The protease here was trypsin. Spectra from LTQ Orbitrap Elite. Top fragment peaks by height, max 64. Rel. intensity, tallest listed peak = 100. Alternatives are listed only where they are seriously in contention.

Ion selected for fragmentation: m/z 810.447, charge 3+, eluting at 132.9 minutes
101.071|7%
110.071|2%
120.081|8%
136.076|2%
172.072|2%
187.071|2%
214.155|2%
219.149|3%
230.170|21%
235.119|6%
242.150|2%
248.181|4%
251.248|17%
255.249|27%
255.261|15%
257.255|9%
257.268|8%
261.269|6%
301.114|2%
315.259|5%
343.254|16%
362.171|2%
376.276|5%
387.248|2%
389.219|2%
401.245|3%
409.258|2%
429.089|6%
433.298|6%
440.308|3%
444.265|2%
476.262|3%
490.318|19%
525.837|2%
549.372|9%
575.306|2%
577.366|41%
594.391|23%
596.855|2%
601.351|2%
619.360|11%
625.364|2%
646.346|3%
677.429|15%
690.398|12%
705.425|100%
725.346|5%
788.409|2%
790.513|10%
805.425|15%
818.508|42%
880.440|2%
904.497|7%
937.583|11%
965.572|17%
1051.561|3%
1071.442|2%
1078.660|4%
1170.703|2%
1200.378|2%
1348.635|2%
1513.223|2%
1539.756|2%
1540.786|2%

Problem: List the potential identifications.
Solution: [TMT6plex]-IPHQLFINGEFVDAEGGK[TMT6plex] [almost certain, 99%]

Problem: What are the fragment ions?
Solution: 101.071 imm Q; 110.071 imm H; 120.081 imm F; 172.072 int NG; 187.071 int GE; 214.155 int QL-CO; 230.170 cleaved tag; 235.119 int PH; 242.150 int QL; 301.114 int NGE; 315.259 a1; 343.254 b1; 362.171 int FVD; 376.276 y1; 389.219 int QLF; 401.245 b5-NH3++; 433.298 y2; 440.308 b2; 476.262 int PHQL; 490.318 y3; 549.372 a3; 577.366 b3; 596.855 b8++; 601.351 y4-H2O; 619.360 y4; 625.364 b9++; 677.429 a4; 690.398 y5; 705.425 b4; 790.513 a5; 805.425 y6; 818.508 b5; 904.497 y7; 937.583 a6; 965.572 b6; 1051.561 y8; 1078.660 b7

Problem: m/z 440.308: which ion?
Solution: At m/z 440.308: b2, corresponding to the first 2 residues (IP), charge 1+.

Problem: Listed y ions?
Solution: y1, y2, y3, y4, y5, y6, y7 and y8.

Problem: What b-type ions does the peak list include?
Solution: b1, b2, b3, b4, b5, b6, b7, b8 and b9.

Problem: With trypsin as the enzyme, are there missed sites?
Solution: None present.